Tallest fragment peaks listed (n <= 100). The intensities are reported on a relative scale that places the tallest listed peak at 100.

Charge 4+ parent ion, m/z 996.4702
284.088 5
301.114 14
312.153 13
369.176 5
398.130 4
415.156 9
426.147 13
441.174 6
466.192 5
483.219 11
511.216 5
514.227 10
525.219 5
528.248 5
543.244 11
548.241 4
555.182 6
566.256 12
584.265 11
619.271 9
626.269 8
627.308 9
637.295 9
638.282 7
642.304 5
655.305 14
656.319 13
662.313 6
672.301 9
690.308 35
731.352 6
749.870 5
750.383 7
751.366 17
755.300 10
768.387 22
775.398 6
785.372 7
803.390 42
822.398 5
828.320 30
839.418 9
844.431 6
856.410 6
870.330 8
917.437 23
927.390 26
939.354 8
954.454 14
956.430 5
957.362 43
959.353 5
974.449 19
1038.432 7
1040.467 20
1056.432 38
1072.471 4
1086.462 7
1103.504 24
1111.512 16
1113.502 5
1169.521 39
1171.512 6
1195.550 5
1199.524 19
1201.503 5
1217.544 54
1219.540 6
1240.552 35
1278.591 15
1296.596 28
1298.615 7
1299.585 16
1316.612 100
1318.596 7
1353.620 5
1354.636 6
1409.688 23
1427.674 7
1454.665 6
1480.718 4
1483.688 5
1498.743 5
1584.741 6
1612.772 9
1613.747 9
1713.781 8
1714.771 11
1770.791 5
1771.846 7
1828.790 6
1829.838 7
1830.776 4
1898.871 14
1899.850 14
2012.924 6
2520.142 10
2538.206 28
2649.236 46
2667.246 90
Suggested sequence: FPSESAAINGENVPVDGNTAIADTGTTLALVSDTVC[Glutathione]K (confidence 0.90)
Modified residues: glutathionylation on C36
Elemental formula: C166H268N44O65S2
Precursor error: +1.4 ppm
Share of listed intensity explained: 60%
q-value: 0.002
Source protein: Peptidase A1 domain-containing protein (SMACR_07843, A0A8S8ZLD4)
Protein positions: 312-348
Observed mass: 3981.852 Da
Order not fixed by the main ion series: F1-S5, P14-T19, I21-D23, G25-T26, T34-V35, C36-K37
Peak assignments: {"y2": 555.182, "y4": 755.300, "y5": 870.330, "y6": 957.362, "y7": 1056.432, "y8": 1169.521, "y9": 1240.552, "y10": 1353.620, "y11": 1454.665, "y13": 1612.772, "y14": 1713.781, "y17": 2012.924, "y24": 2667.246, "b5": 548.241, "b6": 619.271, "b7": 690.308, "b8": 803.390, "b9": 917.437, "b10": 974.449, "b11": 1103.504, "b12": 1217.544, "b13": 1316.612, "b19": 1899.850, "y6-18": 939.354, "y7-18": 1038.432, "y24-18": 2649.236, "b7-18": 672.301, "b8-18": 785.372, "b10-18": 956.430, "b11-17": 1086.462, "b12-18": 1199.524, "b13-18": 1298.615, "b13-17": 1299.585, "a7": 662.313, "a8": 775.398, "internal NGE": 301.114, "internal PVD": 312.153, "internal PVDG": 369.176, "internal NGEN": 415.156, "internal PVDGN": 483.219, "internal PVDGNT": 584.265, "y14+i": 1714.771}

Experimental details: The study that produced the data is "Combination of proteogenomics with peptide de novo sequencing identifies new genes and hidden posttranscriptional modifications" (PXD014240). The sample was obtained from Sordaria macrospora. Recorded for this sample: strain: R19027 (wild type); genotype: wild type; genome: PRJNA391581; material: mycelium; time: 7 days; medium: BMM liquid medium; method: trypsin digestion, pH 8. The sample was digested using trypsin.